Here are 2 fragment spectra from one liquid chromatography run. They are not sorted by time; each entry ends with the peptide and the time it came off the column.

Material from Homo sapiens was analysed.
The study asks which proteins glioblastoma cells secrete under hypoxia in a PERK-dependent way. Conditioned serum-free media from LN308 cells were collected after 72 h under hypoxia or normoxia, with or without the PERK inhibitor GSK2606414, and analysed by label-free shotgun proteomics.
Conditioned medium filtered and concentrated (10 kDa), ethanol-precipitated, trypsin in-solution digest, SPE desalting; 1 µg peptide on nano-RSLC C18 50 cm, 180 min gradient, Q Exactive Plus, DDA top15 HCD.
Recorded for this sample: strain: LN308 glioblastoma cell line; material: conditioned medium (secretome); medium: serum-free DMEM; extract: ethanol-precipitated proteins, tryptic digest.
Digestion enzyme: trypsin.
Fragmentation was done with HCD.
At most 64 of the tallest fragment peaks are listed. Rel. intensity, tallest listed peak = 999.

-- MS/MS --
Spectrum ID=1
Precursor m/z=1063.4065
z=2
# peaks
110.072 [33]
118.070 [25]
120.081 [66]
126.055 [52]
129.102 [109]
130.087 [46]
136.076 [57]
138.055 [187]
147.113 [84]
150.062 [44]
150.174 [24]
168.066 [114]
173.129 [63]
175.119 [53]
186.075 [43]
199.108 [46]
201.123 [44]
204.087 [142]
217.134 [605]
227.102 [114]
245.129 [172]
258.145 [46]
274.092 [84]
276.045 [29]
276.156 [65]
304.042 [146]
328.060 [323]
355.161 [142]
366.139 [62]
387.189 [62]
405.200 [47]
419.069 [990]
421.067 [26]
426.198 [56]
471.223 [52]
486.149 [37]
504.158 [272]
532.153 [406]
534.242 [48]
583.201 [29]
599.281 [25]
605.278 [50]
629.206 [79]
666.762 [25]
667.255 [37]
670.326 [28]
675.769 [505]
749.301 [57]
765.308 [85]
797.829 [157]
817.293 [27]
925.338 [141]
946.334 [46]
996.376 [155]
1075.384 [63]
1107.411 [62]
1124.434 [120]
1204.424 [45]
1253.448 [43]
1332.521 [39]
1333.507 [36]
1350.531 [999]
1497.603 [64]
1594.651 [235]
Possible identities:
  C[Pyro-carbamidomethyl]C[Carbamidomethyl]DLPFPEQAC[Carbamidomethyl]C[Carbamidomethyl]AEEEK	strong, 90%
Annotation: {"Imm-F": 120.081, "y1-H2O": 129.102, "y1-NH3": 130.087, "y1": 147.113, "internal-PE-CO": 199.108, "internal-PF-CO": 217.134, "internal-PE": 227.102, "internal-PF": 245.129, "y2-H2O": 258.145, "a2": 276.045, "y2": 276.156, "b2": 304.042, "internal-PEQ": 355.161, "y3-H2O": 387.189, "y3": 405.200, "b3": 419.069, "internal-PEQA": 426.198, "internal-PFPE": 471.223, "a4": 504.158, "b4": 532.153, "y4": 534.242, "internal-PFPEQ": 599.281, "y5": 605.278, "b5": 629.206, "y11-H2O^2": 666.762, "y11-NH3^2": 667.255, "y11^2": 675.769, "y12^2": 749.301, "y6": 765.308, "y13^2": 797.829, "y7": 925.338, "y8": 996.376, "y9-NH3": 1107.411, "y9": 1124.434, "y11-H2O": 1332.521, "y11-NH3": 1333.507, "y11": 1350.531, "y12": 1497.603, "y13": 1594.651}
Eluted at 99.4 min

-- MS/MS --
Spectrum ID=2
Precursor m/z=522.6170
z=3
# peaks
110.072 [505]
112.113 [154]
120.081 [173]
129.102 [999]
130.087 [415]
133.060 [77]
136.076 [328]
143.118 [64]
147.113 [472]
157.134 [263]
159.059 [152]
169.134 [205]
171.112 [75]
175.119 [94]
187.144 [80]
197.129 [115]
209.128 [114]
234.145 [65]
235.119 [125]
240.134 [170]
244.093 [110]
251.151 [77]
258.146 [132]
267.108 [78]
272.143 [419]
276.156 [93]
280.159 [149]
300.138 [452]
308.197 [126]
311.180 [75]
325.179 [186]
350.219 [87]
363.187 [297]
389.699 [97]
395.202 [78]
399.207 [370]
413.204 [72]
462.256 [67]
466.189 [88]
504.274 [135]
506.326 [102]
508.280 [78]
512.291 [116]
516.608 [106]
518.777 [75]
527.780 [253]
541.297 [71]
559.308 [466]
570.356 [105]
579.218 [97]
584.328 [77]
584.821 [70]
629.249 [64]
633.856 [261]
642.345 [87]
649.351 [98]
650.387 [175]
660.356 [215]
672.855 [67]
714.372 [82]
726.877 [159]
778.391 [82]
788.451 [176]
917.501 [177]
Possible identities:
  [Delta:H(2)C(2)]-LC[Carbamidomethyl]VLHEKTPVSEK	strong, 90%
Annotation: {"Imm-H": 110.072, "a1": 112.113, "y1-H2O": 129.102, "y1-NH3": 130.087, "y1": 147.113, "internal-PV-CO": 169.134, "internal-PV": 197.129, "internal-LH": 251.151, "y2-H2O": 258.146, "internal-HE": 267.108, "a2": 272.143, "y2": 276.156, "y5^2": 280.159, "b2": 300.138, "b5^2": 325.179, "internal-VLH": 350.219, "y3": 363.187, "b6^2": 389.699, "internal-HEK": 395.202, "b3": 399.207, "internal-PVSE": 413.204, "y4": 462.256, "b8^2": 504.274, "b4": 512.291, "precursor-H2O^3": 516.608, "y9-H2O^2": 518.777, "y9^2": 527.780, "y5-H2O": 541.297, "y5": 559.308, "y10^2": 584.328, "y11^2": 633.856, "y6-H2O": 642.345, "b5": 649.351, "y6": 660.356, "b6": 778.391, "y7": 788.451, "y8": 917.501}
Eluted at 44.2 min